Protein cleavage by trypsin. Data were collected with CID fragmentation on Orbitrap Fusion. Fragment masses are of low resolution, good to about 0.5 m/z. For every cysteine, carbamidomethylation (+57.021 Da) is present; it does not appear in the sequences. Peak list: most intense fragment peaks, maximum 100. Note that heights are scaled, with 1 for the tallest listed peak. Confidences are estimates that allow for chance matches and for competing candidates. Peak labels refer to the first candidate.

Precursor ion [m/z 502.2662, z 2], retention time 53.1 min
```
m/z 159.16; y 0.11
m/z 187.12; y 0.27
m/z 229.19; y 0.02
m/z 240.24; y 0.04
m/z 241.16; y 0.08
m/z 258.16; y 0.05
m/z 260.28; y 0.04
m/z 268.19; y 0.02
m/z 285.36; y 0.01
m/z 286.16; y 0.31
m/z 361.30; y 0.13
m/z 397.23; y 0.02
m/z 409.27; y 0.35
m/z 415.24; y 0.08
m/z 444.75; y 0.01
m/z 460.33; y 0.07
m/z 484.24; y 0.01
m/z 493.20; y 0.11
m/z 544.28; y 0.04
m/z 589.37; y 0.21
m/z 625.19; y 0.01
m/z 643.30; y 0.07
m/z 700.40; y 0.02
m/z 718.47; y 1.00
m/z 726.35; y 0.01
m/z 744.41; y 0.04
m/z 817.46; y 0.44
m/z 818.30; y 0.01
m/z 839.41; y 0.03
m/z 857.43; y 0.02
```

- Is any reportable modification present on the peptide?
  No modification to report.

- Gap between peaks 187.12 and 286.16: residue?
  A gap of 99.04 fits valine (V), residue mass 99.07.

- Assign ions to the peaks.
  260.28 y2, 361.30 y3, 460.33 y4, 589.37 y5, 718.47 y6, 817.46 y7, 409.27 y7^2, 187.12 b2, 286.16 b3, 415.24 b4, 544.28 b5, 643.30 b6, 744.41 b7, 857.43 b8, 700.40 y6-H2O, 268.19 b3-H2O, 397.23 b4-H2O, 726.35 b7-H2O, 839.41 b8-H2O, 159.16 a2, 258.16 a3, 493.20 precursor-H2O^2, 818.30 y7 13C

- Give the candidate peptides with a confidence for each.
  {"DAVEEVTLK": "99%"}

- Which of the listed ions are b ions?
  b2, b3, b4, b5, b6, b7 and b8.

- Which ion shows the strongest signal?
  It is y6 at m/z 718.47: the last 6 residues (EEVTLK), charge 1+.